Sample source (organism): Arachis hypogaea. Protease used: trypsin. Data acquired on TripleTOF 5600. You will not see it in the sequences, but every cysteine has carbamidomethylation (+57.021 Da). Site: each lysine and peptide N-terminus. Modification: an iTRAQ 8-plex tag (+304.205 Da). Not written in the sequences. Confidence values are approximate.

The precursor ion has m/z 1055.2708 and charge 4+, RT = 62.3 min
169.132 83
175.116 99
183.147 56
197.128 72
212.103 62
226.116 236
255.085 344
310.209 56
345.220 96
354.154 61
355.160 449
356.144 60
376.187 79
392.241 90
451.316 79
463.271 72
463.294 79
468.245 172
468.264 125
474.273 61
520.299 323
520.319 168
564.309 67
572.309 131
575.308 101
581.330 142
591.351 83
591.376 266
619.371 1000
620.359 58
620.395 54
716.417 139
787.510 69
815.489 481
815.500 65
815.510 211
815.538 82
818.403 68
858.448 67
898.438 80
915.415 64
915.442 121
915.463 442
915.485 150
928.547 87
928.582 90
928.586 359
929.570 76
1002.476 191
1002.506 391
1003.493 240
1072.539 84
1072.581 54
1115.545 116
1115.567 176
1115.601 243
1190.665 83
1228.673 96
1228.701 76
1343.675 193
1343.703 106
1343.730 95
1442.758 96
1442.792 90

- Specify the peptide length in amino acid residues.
  It has 37 residues.

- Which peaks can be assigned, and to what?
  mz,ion
175.116,y1
310.209,internal PVI
345.220,y3
355.160,internal PQE
376.187,internal IFD
392.241,b1
468.245,internal IPQE
474.273,y4
520.299,b3
572.309,internal PVIFD
575.308,y5
581.330,internal PQELL
591.376,a4
619.371,b4
716.417,b5
815.489,b6
818.403,y7
898.438,y8-NH3
915.463,y8
928.582,b7
1002.476,y9
1115.567,y10
1190.665,b9
1228.673,y11
1343.675,y12
1442.758,y13

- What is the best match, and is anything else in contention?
  SAGVPVIFDAGGMDSPIPQELLNYVDILSPNETELGR - 0.99

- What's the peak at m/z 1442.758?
  The peak at m/z 1442.758 is y13: the last 13 residues (VDILSPNETELGR), charge 1+.